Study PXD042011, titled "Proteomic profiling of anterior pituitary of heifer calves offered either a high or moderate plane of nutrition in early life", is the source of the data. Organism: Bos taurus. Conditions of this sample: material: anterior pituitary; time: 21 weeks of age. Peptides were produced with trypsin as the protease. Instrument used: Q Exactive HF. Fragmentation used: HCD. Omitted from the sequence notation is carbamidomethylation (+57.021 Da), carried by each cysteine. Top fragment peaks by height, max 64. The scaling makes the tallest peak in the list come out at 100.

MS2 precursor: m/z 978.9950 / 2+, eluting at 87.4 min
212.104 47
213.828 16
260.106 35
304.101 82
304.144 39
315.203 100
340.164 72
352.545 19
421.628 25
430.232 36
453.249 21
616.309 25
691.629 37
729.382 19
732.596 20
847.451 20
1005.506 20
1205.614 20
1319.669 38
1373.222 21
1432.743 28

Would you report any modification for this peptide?
No, there is none to report.

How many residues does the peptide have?
17 amino acid residues.

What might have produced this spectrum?
ANPNQLNTVEFLWDPAK
Estimated confidence: secure, 99%

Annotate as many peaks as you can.
y3 315.203
y4 430.232
y5 616.309
y6 729.382
y8 1005.506
y10 1205.614
y11 1319.669
y12 1432.743
int. PNQ 340.164
int. PNQL 453.249

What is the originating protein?
Transcription factor CP2 (TFCP2, A0ABZ3NNI1), residues 165 to 181.

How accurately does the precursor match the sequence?
The calculated m/z comes out at 978.9943, for an error of +0.7 ppm.